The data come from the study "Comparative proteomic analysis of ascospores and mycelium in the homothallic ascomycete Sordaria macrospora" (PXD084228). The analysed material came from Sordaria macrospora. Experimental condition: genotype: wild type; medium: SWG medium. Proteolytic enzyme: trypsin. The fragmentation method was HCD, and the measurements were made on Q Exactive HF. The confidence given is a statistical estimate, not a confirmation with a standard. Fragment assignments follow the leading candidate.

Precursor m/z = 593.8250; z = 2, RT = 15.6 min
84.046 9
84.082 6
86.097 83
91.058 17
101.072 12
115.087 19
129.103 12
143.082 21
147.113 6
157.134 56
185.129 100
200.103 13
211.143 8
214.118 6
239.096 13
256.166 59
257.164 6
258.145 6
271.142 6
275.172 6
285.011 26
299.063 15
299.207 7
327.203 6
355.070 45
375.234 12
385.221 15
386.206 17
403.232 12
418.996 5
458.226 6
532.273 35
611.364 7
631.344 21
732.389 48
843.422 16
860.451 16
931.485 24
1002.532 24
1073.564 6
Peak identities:
* 147.113 = y(1) +K
* 275.172 = y(2) +Q
* 403.232 = y(3) +Q
* 532.273 = y(4) +E
* 631.344 = y(5) +V
* 732.389 = y(6) +T
* 860.451 = y(7) +Q
* 931.485 = y(8) +A
* 1002.532 = y(9) +A
* 1073.564 = y(10) +A
* 185.129 = b(2) +LA
* 256.166 = b(3) +A
* 327.203 = b(4) +A
* 129.103 = y(1)-H2O
* 258.145 = y(2)-NH3
* 385.221 = y(3)-H2O
* 386.206 = y(3)-NH3
* 843.422 = y(7)-NH3
* 157.134 = a(2)
* 299.207 = a(4)
* 115.087 = int(AA-CO)
* 143.082 = int(AA)
* 200.103 = int(AQ)
* 214.118 = int(AAA)
* 271.142 = int(AAQ)
* 458.226 = int(QTVE)
* 84.046 = immonium E-H2O
* 84.082 = immonium K-NH3
* 86.097 = immonium L/I
* 101.072 = immonium Q
Best match: LAAAQTVEQQK
Assignment confidence: near certain, 99%
Formula: C50H87N15O18; Monoisotopic mass: 1185.6354 Da; Matched intensity: 81%; Backbone bonds with an ion: 10 of 10; Protein match: AB hydrolase-1 domain-containing protein (SMACR_05061, A0A8S8ZRK5); Taxon: Sordaria macrospora; Neutral mass: 1185.635 Da; Order taken from the database: none